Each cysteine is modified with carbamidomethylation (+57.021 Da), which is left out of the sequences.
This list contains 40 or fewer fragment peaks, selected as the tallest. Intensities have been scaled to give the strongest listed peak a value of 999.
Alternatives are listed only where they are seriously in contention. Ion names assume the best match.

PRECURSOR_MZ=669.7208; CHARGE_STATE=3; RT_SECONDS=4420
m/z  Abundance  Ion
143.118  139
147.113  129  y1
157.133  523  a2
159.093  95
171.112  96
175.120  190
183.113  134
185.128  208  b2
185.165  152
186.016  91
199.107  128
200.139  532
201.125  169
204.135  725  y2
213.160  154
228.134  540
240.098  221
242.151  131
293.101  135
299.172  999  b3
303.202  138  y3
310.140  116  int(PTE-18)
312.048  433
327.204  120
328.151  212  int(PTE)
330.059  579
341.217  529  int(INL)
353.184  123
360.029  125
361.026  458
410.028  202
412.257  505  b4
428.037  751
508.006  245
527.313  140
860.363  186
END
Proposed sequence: AINLLPTEIEQLQQLVGK, fairly high
Modified residues: none
Calculated mass: 2006.1412 Da
Explained intensity: 39%
Cleavages seen: 6 of 17
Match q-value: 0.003
Neutral mass: 2006.141 Da
Order not fixed by the main ion series: A1-I2, L5-L15

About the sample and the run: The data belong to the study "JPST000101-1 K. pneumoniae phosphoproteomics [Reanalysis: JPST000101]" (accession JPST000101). This sample is of Klebsiella pneumoniae origin. Sample conditions: extract: phosphopeptide enrichment. Enzyme: trypsin. Instrument of acquisition: TripleTOF 5600.